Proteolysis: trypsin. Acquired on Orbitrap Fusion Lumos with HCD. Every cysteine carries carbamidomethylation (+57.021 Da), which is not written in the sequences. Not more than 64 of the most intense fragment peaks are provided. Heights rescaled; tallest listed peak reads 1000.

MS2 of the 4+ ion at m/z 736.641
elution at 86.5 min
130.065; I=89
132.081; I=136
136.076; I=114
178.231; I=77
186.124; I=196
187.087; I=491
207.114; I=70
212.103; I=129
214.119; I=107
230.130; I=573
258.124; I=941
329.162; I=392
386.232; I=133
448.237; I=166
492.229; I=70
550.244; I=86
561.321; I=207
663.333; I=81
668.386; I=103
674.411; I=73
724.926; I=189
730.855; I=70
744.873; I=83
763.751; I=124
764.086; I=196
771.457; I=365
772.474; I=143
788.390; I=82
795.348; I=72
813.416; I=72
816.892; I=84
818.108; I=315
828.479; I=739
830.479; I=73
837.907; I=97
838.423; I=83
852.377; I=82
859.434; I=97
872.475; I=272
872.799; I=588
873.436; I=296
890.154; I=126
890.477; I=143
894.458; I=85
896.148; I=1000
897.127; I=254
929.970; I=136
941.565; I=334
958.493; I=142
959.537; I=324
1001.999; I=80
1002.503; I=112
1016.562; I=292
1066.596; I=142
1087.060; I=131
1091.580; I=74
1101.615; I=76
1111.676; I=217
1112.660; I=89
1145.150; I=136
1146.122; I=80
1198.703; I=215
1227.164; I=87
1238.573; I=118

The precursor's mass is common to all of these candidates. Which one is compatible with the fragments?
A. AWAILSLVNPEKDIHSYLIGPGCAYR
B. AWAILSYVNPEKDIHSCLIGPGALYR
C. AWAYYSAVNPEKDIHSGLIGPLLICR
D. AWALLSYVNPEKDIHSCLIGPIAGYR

C. The matched b and y ions number 4 for A, 4 for B, 23 for C and 4 for D.

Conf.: very strong
Explained peaks:
Y immonium 136.076
internal VN-CO 186.124
internal NP 212.103
internal VN 214.119
a(2) 230.130
b(2) 258.124
b(3) 329.162
y(6)^2+ 386.232
y(3) 448.237
b(4) 492.229
y(4) 561.321
y(12)^2+ 668.386
y(5) 674.411
y(13)^2+ 724.926
y(21)^3+ 763.751
y(21)^3+ 13C 764.086
y(6) 771.457
b(7)-H2O 795.348
y(22)^3+ 818.108
y(7) 828.479
y(23)^3+ 872.475
b(15)^2+ 873.436
y(24)^3+ 896.148
y(8) 941.565
y(17)^2+ 959.537
b(18)^2+ 1001.999
b(18)^2+ 13C 1002.503
y(18)^2+ 1016.562
b(20)^2+ 1087.060
y(20)^2+ 1101.615
y(10) 1111.676
y(21)^2+ 1145.150
y(11) 1198.703